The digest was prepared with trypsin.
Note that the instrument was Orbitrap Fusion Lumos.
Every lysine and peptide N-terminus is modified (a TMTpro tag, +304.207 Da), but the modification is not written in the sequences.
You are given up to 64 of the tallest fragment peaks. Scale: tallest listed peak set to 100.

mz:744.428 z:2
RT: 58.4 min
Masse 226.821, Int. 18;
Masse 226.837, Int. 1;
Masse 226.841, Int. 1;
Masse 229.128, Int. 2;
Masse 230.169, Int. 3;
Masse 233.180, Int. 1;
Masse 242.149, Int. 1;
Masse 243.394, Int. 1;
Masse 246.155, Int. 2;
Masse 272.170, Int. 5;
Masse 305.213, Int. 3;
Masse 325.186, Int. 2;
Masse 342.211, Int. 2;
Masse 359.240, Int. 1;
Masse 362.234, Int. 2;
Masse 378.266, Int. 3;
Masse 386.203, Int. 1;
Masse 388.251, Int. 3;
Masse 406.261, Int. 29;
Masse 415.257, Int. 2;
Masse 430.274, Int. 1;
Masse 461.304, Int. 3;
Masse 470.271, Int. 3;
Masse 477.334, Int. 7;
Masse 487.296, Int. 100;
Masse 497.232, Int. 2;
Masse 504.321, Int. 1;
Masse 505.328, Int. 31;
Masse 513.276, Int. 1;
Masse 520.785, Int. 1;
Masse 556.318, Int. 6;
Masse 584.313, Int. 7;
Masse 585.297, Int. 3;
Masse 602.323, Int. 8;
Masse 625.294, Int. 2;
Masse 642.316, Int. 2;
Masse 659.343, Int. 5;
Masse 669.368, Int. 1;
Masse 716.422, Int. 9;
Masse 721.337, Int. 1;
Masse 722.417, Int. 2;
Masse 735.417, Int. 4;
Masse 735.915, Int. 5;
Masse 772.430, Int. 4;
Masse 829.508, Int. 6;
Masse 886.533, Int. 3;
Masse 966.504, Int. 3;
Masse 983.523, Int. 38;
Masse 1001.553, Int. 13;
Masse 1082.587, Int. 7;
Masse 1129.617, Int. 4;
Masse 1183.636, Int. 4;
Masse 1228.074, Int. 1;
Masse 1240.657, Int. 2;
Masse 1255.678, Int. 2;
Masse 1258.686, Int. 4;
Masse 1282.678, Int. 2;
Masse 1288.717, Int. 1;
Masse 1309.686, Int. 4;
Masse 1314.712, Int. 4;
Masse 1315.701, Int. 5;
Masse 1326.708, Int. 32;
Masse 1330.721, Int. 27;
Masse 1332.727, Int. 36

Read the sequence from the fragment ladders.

Given a precursor m/z of 744.428 and a charge of 2+, the neutral mass equals 1486.841 Da.

Reading the y ions from the C-terminus, with water plus a proton (19.018) as the start:
y2 246.155: +227.137 = a gap that fits A + R, or L/I + N, or Q + V (order open)
y3 359.240: +113.085 = L/I
y4 430.274: +71.034 = A
y5 487.296: +57.022 = G
y6 602.323: +115.027 = perhaps D
y7 659.343: +57.020 = G
y8 772.430: +113.087 = L/I
y10 983.523: +211.093 = a gap that fits N + P (order open)
y11 1082.587: +99.064 = V
From: last y ion; to: whole peptide (MH+); difference: 405.26 = T with the terminal +304.21

b ladder, starting at 1.007 for a proton, read from the N-terminus:
b1 406.261: +405.254 = T with the terminal +304.21
b2 505.328: +99.067 = V
b4 716.422: +211.094 = a gap that fits N + P (order open)
b5 829.508: +113.086 = L/I
b6 886.533: +57.025 = G
b7 1001.553: +115.020 = perhaps D
b ion 1129.617: +128.064 = a gap that fits Q, or A + G (order open)
Last b ion to MH+ minus water: 340.22 = a stretch that the mass alone does not identify

Result: TV{211.094}LG{115.020}GAL{227.137}, incomplete where a mass is shown. I and L are not distinguished.

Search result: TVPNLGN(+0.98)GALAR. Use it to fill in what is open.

PN weighs 211.096, for the gap of 211.094.
N(+0.98) weighs 115.027, for the gap of 115.020.
AR weighs 227.138, for the gap of 227.137.
Whole peptide: calculated 1486.843 Da, measured 1486.841.

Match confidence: 0.99
Annotation: y2-NH3+ 229.13 | internal-GAL 242.15 | y2+ 246.16 | intact tag 305.21 | internal-PNL 325.19 | y3-NH3+ 342.21 | y3+ 359.24 | a1+ 378.27 | b1+ 406.26 | y4+ 430.27 | y5-NH3+ 470.27 | a2+ 477.33 | y5+ 487.30 | internal-PNLGN(+0.98) 497.23 | b2+ 505.33 | y6-NH3+ 585.30 | y6+ 602.32 | y7-NH3+ 642.32 | y7+ 659.34 | b4+ 716.42 | precursor-H2O++ 735.42 | precursor-NH3++ 735.92 | y8+ 772.43 | b5+ 829.51 | b6+ 886.53 | y10-NH3+ 966.50 | y10+ 983.52 | b7+ 1001.55 | y11+ 1082.59 | b9+ 1129.62